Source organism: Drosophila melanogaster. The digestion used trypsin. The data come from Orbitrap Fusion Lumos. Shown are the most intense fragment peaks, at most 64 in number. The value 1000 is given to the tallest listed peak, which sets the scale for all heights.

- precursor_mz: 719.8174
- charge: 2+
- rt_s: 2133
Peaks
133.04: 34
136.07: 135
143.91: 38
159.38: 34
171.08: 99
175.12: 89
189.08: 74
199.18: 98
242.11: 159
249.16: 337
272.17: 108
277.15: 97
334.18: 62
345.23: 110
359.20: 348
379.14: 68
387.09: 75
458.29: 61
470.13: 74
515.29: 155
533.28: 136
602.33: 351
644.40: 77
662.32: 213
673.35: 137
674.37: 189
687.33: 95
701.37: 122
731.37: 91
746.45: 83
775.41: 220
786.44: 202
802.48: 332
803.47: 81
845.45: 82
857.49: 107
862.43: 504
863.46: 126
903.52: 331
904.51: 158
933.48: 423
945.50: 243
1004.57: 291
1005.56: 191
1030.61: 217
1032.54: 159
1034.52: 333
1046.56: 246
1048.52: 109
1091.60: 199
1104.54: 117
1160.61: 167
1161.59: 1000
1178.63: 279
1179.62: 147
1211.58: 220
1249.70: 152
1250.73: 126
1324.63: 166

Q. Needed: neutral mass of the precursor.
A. Taking the proton mass 1.00728 off the m/z and then multiplying by 2 gives 1437.620 Da.

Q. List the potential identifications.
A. EDC[Carbamidomethyl]TASLEFNPR (confident)

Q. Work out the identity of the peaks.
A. 175.12 y1 +R, 272.17 y2 +P, 533.28 y4 +FN, 662.32 y5 +E, 775.41 y6 +L, 862.43 y7 +S, 933.48 y8 +A, 1034.52 y9 +T, 387.09 b3-H2O, 133.04 immonium C(cam)

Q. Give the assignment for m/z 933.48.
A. Peak at m/z 933.48, assigned y8: the last 8 residues (ASLEFNPR), charge 1+.